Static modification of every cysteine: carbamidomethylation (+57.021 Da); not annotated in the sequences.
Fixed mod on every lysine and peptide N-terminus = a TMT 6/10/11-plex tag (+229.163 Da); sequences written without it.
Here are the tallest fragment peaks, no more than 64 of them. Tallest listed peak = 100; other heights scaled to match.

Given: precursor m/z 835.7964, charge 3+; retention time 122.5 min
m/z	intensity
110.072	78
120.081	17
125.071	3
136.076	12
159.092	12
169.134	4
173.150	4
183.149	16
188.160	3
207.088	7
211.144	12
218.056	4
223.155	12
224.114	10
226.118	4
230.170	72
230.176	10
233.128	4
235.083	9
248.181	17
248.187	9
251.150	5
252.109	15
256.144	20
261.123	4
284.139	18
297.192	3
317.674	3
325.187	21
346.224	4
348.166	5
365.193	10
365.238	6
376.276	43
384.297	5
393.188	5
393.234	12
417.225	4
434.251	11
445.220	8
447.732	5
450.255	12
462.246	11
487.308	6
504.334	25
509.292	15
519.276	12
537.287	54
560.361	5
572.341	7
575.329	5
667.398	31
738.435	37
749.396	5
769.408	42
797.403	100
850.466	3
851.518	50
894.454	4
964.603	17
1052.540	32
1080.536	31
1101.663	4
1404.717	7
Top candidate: YGSPYPWPLNHILAYQK 99%
PTMs: only the fixed ones | Formula: C116[13C]8H179N25[15N]2O28 | Calculated mass: 2504.3622 Da | Error: +2.1 ppm | Bond coverage: 13 of 16 | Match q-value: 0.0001 | Protein match: Metaxin-2 (MTX2, O75431) | Location: 145-161 | Observed mass: 2504.367 Da
Labelled peaks: 376.276 = y1 +K; 504.334 = y2 +Q; 667.398 = y3 +Y; 738.435 = y4 +A; 851.518 = y5 +L; 964.603 = y6 +I; 1101.663 = y7 +H; 393.234 = b1 +Y; 450.255 = b2 +G; 537.287 = b3 +S; 797.403 = b5 +PY; 894.454 = b6 +P; 1080.536 = b7 +W; 1404.717 = b10 +PLN; 487.308 = y2-NH3; 519.276 = b3-H2O; 365.238 = a1; 509.292 = a3; 769.408 = a5; 1052.540 = a7; 183.149 = int(PL-CO); 211.144 = int(PL); 223.155 = int(HI-CO); 224.114 = int(NH-CO); 233.128 = int(PY-CO); 251.150 = int(HI); 252.109 = int(NH); 256.144 = int(PW-CO); 261.123 = int(PY); 284.139 = int(PW); 325.187 = int(PLN); 365.193 = int(LNH); 462.246 = int(PLNH); 575.329 = int(PLNHI); 110.072 = immonium H; 136.076 = immonium Y; 159.092 = immonium W; 230.170 = intact tag

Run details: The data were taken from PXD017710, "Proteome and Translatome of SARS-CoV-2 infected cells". Sample organism: Homo sapiens. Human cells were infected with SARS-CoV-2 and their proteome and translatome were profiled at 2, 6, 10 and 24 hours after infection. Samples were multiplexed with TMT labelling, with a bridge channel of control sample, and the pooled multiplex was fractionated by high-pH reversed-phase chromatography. Sample conditions: run type: fraction series; material: cells; fraction: 8. Proteins were proteolysed with trypsin. Fragmentation: HCD; instrument: Q Exactive HF.